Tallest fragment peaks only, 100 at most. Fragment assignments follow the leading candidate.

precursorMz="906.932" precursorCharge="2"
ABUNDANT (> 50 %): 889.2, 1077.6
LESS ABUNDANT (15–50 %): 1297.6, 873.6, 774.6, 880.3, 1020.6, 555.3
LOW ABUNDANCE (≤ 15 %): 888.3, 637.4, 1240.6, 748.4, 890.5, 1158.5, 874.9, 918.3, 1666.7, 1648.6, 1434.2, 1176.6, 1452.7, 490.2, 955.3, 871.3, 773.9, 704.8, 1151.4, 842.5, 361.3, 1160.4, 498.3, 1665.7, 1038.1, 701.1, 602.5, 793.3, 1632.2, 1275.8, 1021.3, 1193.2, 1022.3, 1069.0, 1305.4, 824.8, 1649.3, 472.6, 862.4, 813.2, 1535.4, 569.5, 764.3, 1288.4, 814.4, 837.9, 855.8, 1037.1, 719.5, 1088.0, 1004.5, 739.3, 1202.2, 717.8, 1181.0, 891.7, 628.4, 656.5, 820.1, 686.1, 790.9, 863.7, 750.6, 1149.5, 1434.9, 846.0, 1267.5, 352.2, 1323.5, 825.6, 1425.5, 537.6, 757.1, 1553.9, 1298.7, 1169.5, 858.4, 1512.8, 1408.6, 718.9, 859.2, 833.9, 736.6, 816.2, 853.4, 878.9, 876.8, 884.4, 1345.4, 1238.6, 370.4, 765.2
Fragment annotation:
mz,ion
361.3,y3 +TLK
637.4,y5 +FE
774.6,y6 +H
873.6,y7 +V
1020.6,y8 +F
1077.6,y9 +G
1240.6,y10 +Y
1297.6,y11 +G
1512.8,y13 +SQ
793.3,b8
1176.6,b11 +FVH
1323.5,b12 +F
1452.7,b13 +E
1553.9,b14 +T
1666.7,b15 +L
498.3,b5-H2O
555.3,b6-H2O
1158.5,b11-H2O
1648.6,b15-H2O
1298.7,y11+i
What it could be:
1. EGNSQGYGFVHFETLK: 99%
Theoretical neutral mass: 1811.8479 Da
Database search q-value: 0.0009
Residues the ladder does not order: E1-N3, S4-Q5

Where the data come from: Proteins were cut into peptides with trypsin. These are CID spectra. The fragment scans are low resolution (about ±0.5 m/z).